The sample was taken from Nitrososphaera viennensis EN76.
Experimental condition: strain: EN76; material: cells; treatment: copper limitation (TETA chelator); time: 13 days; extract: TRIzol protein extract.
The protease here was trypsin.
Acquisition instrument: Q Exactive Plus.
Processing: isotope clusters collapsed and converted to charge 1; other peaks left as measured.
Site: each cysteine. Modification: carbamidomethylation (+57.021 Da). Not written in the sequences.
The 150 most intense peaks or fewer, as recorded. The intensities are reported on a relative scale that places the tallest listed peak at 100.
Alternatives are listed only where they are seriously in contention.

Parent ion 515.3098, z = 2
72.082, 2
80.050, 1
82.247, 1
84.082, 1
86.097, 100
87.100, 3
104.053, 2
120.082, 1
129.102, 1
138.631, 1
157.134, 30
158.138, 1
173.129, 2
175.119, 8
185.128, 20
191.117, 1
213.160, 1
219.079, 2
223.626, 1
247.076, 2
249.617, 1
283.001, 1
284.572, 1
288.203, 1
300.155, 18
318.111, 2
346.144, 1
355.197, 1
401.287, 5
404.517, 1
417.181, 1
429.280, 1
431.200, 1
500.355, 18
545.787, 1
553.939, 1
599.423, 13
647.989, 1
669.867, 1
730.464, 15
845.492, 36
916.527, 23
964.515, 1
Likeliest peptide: IADMVVLLR, 0.99
Molecular formula: C46H84N12O12S
Theoretical neutral mass: 1028.6052 Da
Error: -0.2 ppm
Matched intensity: 95%
Species: Nitrososphaera viennensis
Matched peaks: V immonium 72.082; L/I immonium 86.097; L/I immonium 13C 87.100; M immonium 104.053; a2+ 157.134; a2+ 13C 158.138; y1+ 175.119; b2+ 185.128; VL internal 213.160; DM-CO internal 219.079; DM internal 247.076; y2+ 288.203; b3+ 300.155; ADM internal 318.111; DMV internal 346.144; y3+ 401.287; ADMV internal 417.181; b4+ 431.200; y4+ 500.355; y5+ 599.423; y6+ 730.464; y7+ 845.492; y8+ 916.527